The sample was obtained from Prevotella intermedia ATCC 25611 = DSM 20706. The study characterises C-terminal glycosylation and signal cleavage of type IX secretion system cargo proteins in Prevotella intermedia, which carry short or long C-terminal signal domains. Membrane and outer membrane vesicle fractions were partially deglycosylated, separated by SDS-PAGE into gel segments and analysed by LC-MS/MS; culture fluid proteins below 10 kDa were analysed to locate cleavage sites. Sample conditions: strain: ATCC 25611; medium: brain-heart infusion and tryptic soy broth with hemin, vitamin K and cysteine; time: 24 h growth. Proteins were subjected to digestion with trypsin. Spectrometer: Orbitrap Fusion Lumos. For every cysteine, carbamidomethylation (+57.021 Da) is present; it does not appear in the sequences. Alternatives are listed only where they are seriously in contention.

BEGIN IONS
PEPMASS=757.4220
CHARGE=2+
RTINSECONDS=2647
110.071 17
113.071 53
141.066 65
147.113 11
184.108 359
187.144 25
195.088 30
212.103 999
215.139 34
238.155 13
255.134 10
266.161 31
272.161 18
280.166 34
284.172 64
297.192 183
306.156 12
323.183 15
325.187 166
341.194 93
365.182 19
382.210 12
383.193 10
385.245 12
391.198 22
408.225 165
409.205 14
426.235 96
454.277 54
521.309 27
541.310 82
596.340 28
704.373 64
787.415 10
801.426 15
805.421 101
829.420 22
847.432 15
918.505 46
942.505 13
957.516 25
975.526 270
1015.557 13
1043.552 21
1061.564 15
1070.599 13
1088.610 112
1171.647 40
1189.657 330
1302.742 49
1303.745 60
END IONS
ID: [+26.0157]-NAITLGLTYSLGHK (0.90)
Error: -0.4 ppm
Share of listed intensity explained: 94%
Backbone bonds with an ion: 13 of 13
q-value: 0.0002
Observed mass: 1512.829 Da
Order not shown by the fragments: none
Peak assignments: 147.113 = y1, 284.172 = y2, 341.194 = y3, 454.277 = y4, 541.310 = y5, 704.373 = y6, 805.421 = y7, 918.505 = y8, 975.526 = y9, 1088.610 = y10, 1189.657 = y11, 1302.742 = y12, 141.066 = b1, 212.103 = b2, 325.187 = b3, 426.235 = b4, 596.340 = b6, 266.161 = y2-H2O, 323.183 = y3-H2O, 787.415 = y7-H2O, 957.516 = y9-H2O, 1070.599 = y10-H2O, 1171.647 = y11-H2O, 408.225 = b4-H2O, 409.205 = b4-NH3, 521.309 = b5-H2O, 113.071 = a1, 184.108 = a2, 297.192 = a3, 187.144 = int(IT-CO), 195.088 = int(GH), 215.139 = int(IT), 272.161 = int(TLG), 385.245 = int(ITLG), 110.071 = imm H, 1303.745 = y12 iso1